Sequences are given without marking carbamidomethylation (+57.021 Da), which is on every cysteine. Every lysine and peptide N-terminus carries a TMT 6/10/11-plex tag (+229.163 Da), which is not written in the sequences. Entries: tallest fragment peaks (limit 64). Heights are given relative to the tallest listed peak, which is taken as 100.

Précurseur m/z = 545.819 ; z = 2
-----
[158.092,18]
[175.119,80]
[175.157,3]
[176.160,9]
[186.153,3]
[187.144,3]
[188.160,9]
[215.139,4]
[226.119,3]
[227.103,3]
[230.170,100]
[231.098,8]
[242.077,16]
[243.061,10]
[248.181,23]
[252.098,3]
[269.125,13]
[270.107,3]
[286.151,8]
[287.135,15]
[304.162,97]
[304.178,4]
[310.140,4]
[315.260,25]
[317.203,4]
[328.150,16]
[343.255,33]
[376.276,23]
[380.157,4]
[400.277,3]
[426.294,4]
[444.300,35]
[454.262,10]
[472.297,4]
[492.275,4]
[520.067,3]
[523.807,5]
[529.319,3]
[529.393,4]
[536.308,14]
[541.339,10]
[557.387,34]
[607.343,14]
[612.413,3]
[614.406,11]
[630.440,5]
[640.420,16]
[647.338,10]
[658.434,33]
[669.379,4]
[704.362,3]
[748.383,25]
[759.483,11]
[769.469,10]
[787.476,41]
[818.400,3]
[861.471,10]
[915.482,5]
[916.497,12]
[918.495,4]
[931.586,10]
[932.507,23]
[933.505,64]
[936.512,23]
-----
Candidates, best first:
  LTLTEER, 0.99
Mods: only the fixed ones
Formula: C44[13C]4H84N11[15N]O16
Calculated mass: 1089.6233 Da
Bonds covered: 6 of 6
Order taken from the database: none
Peak annotations: 175.119: y1; 304.162: y2; 647.338: y5; 748.383: y6; 343.255: b1; 444.300: b2; 557.387: b3; 658.434: b4; 787.476: b5; 158.092: y1-NH3; 286.151: y2-H2O; 287.135: y2-NH3; 426.294: b2-H2O; 640.420: b4-H2O; 769.469: b5-H2O; 315.260: a1; 529.393: a3; 630.440: a4; 759.483: a5; 187.144: int TL-CO; 215.139: int TL; 231.098: int TE; 230.170: cleaved tag

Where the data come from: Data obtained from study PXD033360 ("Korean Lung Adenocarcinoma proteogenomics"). Biological source: Homo sapiens. Recorded for this sample: material: lung tissue; clinical group: never-smoker lung adenocarcinoma without EGFR or ALK alteration; extract: tryptic peptides, high-pH reversed-phase fraction, global proteome; fraction: 16. The sample was digested using trypsin. Acquisition: HCD on Q Exactive.